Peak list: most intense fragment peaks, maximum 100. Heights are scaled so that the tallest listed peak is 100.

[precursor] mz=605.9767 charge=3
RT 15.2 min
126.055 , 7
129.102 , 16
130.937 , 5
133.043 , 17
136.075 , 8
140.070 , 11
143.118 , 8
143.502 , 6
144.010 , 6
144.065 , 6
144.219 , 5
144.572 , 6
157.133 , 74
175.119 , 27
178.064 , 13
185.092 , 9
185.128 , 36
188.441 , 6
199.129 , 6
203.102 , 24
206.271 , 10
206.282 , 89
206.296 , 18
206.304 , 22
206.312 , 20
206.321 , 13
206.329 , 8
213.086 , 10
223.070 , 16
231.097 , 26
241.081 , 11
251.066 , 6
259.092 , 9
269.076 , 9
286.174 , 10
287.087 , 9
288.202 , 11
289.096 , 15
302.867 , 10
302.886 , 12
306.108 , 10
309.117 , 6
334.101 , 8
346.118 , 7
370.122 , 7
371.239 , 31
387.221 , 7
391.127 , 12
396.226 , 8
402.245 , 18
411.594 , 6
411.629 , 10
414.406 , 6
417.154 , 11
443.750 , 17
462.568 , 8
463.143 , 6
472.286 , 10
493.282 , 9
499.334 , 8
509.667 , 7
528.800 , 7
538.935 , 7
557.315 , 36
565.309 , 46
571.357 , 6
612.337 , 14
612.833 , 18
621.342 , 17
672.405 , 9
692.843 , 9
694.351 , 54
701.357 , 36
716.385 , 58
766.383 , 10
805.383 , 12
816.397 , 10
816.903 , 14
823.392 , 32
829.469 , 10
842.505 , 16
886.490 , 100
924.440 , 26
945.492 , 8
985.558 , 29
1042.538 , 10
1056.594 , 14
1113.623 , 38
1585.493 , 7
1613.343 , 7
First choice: ALTEC[Carbamidomethyl]QGAVGLGC[Carbamidomethyl]KPVR
Assignment confidence: 99%
Modifications: carbamidomethylation on C5 and carbamidomethylation on C13
Formula: C75H130N24O24S2
Explained intensity: 43%
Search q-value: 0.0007
Protein: tRNA selenocysteine 1-associated protein 1 (Trnau1ap, Q80VC6)
Location: 153-169
Measured neutral mass: 1814.908 Da
Order not fixed by the main ion series: A1-L2, G12-C13, P15-V16
Ions assigned: imm C(cam) (133.043), a2 (157.133), y1 (175.119), b2 (185.128), b3 (286.174), int. C[Carbamidomethyl]QG (346.118), y3 (371.239), int. TEC[Carbamidomethyl] (391.127), int. C[Carbamidomethyl]QGA (417.154), y8^2+ (443.750), y9^2+ (493.282), y4 (499.334), y10^2+ (528.800), y11^2+ (557.315), y12-NH3^2+ (612.833), y12^2+ (621.342), y13-NH3^2+ (692.843), y13^2+ (701.357), y6 (716.385), y15^2+ (816.397), y15^2+ 13C (816.903), y7 (829.469), y8 (886.490), y9 (985.558), y10 (1056.594), y11 (1113.623)

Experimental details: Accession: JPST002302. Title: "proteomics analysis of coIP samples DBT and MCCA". Sample from Mus musculus. The sample: genotype: wild type; treatment: IgG control pull-down. Protease for the digest: trypsin. Precursors were fragmented using HCD; instrument: Q Exactive.